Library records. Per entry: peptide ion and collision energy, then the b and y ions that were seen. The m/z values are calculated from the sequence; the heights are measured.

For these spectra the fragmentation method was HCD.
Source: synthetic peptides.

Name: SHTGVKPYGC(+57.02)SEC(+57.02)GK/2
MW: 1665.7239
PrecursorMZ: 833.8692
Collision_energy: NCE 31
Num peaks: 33
147.113 3 y1+
204.134 10 y2+
225.098 65 b2+
326.146 25 b3+
364.165 26 y3+
383.167 16 b4+
482.236 43 b5+
493.208 5 y4+
580.240 7 y5+
593.255 3 y10++
610.331 22 b6+
652.290 3 b12++
671.300 2 y12++
707.383 2 b7+
721.824 30 y13++
732.306 3 b13++
740.270 5 y6+
760.816 6 b14++
790.353 7 y14++
797.292 16 y7+
870.447 5 b8+
927.468 3 b9+
960.355 8 y8+
1057.408 100 y9+
1087.499 4 b10+
1174.531 2 b11+
1185.503 33 y10+
1284.571 5 y11+
1303.574 9 b12+
1341.593 25 y12+
1442.640 24 y13+
1463.604 2 b13+
1520.626 2 b14+

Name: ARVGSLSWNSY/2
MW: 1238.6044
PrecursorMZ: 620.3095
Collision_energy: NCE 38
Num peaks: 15
182.081 80 y1+
228.146 12 b2+
269.113 46 y2+
327.214 3 b3+
336.195 3 b7++
383.156 2 y3+
384.235 4 b4+
471.267 18 b5+
486.257 2 b9++
529.773 3 b10++
584.352 39 b6+
671.383 100 b7+
857.463 36 b8+
971.506 43 b9+
1058.538 6 b10+

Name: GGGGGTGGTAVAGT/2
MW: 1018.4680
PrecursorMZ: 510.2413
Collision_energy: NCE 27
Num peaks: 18
115.050 10 b2+
120.066 100 y1+
172.072 17 b3+
177.087 100 y2+
229.093 32 b4+
248.124 23 y3+
286.115 31 b5+
347.193 9 y4+
387.162 19 b6+
418.230 5 y5+
519.277 3 y6+
576.299 2 y7+
602.253 6 b9+
633.320 4 y8+
673.290 27 b10+
772.358 46 b11+
843.396 34 b12+
900.417 13 b13+

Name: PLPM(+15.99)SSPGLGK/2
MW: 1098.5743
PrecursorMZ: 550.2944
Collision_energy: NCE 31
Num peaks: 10
147.113 13 y1+
204.134 5 y2+
211.144 13 b2+
317.218 1 y3+
445.226 100 y9++
471.293 5 y5+
501.768 8 y10++
645.357 7 y7+
792.392 4 y8+
889.445 21 y9+

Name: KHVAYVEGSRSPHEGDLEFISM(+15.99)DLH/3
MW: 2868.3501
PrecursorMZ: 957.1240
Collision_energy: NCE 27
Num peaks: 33
156.077 100 y1+
266.161 40 b2+
269.161 38 y2+
365.230 37 b3+
384.188 7 y3+
436.267 18 b4+
531.223 5 y4+
599.330 18 b5+
618.255 23 y5+
698.398 11 b6+
724.873 8 b13++
731.339 7 y6+
789.395 18 b14++
817.905 5 b15++
827.441 10 b7+
828.372 4 y14++
875.419 27 b16++
878.408 9 y7+
996.482 19 b18++
1007.450 7 y8+
1021.965 17 y18++
1070.016 14 b19++
1086.487 9 y19++
1120.534 11 y9+
1126.558 21 b20++
1136.021 16 y20++
1217.553 20 y21++
1253.071 45 y22++
1292.583 7 y11+
1301.106 18 b23++
1302.605 39 y23++
1357.648 20 b24++
1371.135 7 y24++